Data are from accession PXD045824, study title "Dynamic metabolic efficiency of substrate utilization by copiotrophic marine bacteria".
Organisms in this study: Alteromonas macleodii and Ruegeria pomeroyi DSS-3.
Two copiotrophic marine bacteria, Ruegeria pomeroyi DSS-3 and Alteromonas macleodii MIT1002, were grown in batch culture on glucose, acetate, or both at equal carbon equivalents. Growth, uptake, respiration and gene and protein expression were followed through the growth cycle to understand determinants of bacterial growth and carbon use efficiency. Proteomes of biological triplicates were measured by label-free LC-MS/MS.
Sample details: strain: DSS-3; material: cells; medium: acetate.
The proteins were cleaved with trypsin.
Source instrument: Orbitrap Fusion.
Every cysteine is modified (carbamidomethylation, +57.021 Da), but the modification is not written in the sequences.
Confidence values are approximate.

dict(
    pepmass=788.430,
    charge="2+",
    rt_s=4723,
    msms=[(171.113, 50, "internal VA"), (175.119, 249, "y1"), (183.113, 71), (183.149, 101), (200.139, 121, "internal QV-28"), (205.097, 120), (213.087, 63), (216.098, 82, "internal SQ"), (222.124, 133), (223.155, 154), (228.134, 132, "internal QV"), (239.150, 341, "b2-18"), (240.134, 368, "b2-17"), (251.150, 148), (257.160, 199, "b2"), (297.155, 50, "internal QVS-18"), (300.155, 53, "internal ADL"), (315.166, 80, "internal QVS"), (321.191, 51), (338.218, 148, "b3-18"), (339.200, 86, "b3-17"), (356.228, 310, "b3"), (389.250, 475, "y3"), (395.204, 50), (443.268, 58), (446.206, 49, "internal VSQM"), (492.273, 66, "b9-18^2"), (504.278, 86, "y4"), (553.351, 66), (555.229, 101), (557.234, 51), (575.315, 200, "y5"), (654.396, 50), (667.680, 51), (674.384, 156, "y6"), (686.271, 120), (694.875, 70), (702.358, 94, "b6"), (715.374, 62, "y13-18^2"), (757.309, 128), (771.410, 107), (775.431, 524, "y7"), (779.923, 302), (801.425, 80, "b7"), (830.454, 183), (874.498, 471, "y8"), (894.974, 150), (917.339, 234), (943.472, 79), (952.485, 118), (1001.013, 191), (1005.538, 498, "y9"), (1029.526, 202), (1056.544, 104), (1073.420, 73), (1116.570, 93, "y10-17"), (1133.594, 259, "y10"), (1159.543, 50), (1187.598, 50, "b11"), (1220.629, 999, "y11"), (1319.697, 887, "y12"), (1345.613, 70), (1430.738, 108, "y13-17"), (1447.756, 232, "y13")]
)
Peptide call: KQVSQMVTVADLTR
Reliability: secure
PTMs: none; Molecular formula: C66H118N20O22S; Cleavages seen: 12 of 13; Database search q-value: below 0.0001; Source protein: Cobaltochelatase subunit CobS (SPO2853, Q5LPJ5); Species: Ruegeria pomeroyi; Precursor neutral mass: 1574.845 Da; Residues whose order the peaks leave open: L12-T13
Probable second peptide in the scan: VRSPLTCESEEGVCAMCYGR, 3+, precursor 787.67. Ions: 395.20 [y3], 654.40 [b6], 686.27 [y5], 757.31 [y6], 917.34 [y7], 943.47 [b8], 1159.54 [b10]